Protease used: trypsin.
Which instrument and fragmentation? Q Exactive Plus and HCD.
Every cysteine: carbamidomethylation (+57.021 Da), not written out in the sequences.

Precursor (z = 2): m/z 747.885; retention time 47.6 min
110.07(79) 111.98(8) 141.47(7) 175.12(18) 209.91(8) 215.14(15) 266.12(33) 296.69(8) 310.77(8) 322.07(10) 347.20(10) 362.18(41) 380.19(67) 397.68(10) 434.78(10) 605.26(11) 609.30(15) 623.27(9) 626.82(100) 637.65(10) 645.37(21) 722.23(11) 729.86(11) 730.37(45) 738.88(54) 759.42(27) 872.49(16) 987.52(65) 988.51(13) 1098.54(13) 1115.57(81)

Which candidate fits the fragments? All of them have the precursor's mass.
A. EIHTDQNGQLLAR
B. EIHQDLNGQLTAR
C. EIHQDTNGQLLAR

Selected: B, EIHQDLNGQLTAR. Ion types: b and y; matched: 4 for A, 10 for B and 7 for C.

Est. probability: 0.99
Peaks accounted for: 110.07 = immonium H, 175.12 = y1, 215.14 = a2, 266.12 = int(HQ), 347.20 = y3, 362.18 = b3-H2O, 380.19 = b3, 605.26 = b5-H2O, 623.27 = b5, 626.82 = y11++, 645.37 = y6, 738.88 = precursor-H2O++, 759.42 = y7, 872.49 = y8, 987.52 = y9, 1098.54 = y10-NH3, 1115.57 = y10